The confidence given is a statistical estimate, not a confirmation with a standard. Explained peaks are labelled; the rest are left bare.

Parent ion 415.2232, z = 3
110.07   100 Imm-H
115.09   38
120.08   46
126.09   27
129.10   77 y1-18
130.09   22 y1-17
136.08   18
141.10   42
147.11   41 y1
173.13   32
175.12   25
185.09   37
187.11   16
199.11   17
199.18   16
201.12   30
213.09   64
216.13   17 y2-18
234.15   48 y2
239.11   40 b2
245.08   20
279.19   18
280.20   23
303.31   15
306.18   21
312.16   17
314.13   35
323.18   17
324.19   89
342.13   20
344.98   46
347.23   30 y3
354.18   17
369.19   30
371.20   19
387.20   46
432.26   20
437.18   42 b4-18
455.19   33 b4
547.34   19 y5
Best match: HTESLESLLSK 99%
PTMs: none; Molecular formula: C53H90N14O20; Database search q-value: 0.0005; Protein match: Cytoskeleton-associated protein 4 (Ckap4, Q8BMK4); Protein positions: 410-420; Measured neutral mass: 1242.648 Da; Residues the ladder does not order: H1-T2, E3-S4, L5-E6, S7-L8

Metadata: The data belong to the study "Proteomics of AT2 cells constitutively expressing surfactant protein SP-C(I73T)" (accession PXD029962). The sample was prepared from Mus musculus. Conditions of this sample: strain: C57BL/6J; material: isolated lung alveolar type 2 cells; genotype: wild type (WT/CreERT). Proteins were digested with trypsin. Fragment spectra were generated by HCD and measured on Q Exactive HF.